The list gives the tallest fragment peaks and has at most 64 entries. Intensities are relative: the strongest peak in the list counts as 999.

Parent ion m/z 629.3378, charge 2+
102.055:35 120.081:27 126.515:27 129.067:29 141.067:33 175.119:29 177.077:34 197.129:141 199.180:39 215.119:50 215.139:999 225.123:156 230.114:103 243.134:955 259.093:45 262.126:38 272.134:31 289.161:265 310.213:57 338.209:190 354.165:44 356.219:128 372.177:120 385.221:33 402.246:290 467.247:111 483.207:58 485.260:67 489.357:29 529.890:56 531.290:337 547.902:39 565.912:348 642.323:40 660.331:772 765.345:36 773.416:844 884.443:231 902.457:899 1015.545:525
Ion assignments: y1 +R = 175.119; y3 +GG = 289.161; y4 +I = 402.246; y5 +E = 531.290; y6 +E = 660.331; y7 +L = 773.416; y8 +E = 902.457; y9 +I = 1015.545; b2 +EL = 243.134; b3 +I = 356.219; b4 +E = 485.260; y3-NH3 = 272.134; y4-NH3 = 385.221; y6-H2O = 642.323; y8-H2O = 884.443; b2-H2O = 225.123; b3-H2O = 338.209; b4-H2O = 467.247; a1 = 102.055; a2 = 215.139; int. EE = 259.093; int. ELE-H2O = 354.165; int. ELE = 372.177
Peptide: ELIELEEIGGR
Posterior probability: 0.99
Close rivals: none found
Explained intensity: 86%
Backbone bonds with an ion: 8 of 10
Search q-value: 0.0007
Protein match: MotA/TolQ/ExbB proton channel (CD630_07440, Q189U2)
Position in protein: 250-260
Species: Clostridioides difficile
Order not shown by the fragments: E1-L2

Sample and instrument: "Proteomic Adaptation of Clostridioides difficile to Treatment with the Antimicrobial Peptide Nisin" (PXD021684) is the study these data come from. The sample originates from Clostridioides difficile 630. The study follows the proteome of Clostridioides difficile 630Δerm adapting to a sublethal dose of the antimicrobial peptide nisin. Cultures in three biological replicates were sampled before treatment and 90 and 180 min after nisin addition. Cytosolic and membrane-enriched fractions were analysed separately by gel-based LC-MS/MS. Experimental condition: strain: 630Δerm; genotype: wild type; material: cells; medium: brain heart infusion; treatment: none (control, before nisin); time: 0 min; extract: membrane fraction; method: Q Exactive, top10 DDA. Digested with trypsin. The peptide ions were fragmented by HCD.